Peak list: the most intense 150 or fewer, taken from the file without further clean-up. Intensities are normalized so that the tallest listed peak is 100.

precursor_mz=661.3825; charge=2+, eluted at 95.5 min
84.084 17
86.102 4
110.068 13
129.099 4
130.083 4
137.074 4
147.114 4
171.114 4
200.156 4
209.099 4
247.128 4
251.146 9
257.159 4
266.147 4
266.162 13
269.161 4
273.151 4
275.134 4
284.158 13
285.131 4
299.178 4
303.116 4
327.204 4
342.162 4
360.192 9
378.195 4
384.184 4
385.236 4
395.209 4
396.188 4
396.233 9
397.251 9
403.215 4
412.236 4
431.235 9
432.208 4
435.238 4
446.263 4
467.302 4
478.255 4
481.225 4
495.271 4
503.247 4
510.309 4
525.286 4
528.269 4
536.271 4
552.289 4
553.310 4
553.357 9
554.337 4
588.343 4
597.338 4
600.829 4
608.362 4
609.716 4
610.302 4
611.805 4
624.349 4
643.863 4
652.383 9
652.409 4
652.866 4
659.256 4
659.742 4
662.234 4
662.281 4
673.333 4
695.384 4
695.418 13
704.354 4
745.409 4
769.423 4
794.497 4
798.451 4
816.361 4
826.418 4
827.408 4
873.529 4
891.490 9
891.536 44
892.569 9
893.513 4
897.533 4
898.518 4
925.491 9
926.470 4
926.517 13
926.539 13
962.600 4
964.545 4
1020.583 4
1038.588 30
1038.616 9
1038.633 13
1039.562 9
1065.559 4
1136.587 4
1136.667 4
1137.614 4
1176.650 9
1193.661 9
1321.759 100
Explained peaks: 147.114 y1 +K | 397.251 y3 +IH | 553.357 y5 +GV | 695.418 y7 +AA | 794.497 y8 +V | 891.536 y9 +P | 446.263 y9++ | 962.600 y10 +A | 1136.667 y12 +SS | 1193.661 y13 +G | 597.338 y13++ | 273.151 b3 +KGS | 360.192 b4 +S | 431.235 b5 +A | 528.269 b6 +P | 769.423 b9 +VAA | 826.418 b10 +G | 925.491 b11 +V | 1038.588 b12 +I | 588.343 b13++ +H | 130.083 y1-NH3 | 266.162 y2-H2O | 1176.650 y13-NH3 | 610.302 b7-NH3 | 1020.583 b12-H2O | 798.451 a10 | 652.383 prec-H2O++ | 652.866 prec-NH3++ | 1321.759 prec | 110.068 H immonium | 827.408 b10 isotope
Assignment: KGSSAPVAAGVIHK
Conf.: confident
Not ruled out: -
Modifications: none; Molecular formula: C58H100N18O17; Monoisotopic mass: 1320.7514 Da; Backbone bonds with an ion: 12 of 13; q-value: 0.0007; Neutral mass: 1320.750 Da; Residues whose order the peaks leave open: none

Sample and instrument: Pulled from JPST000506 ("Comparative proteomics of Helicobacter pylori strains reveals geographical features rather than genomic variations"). Experimental condition: organism: Helicobacter pylori. The proteins were cleaved with trypsin.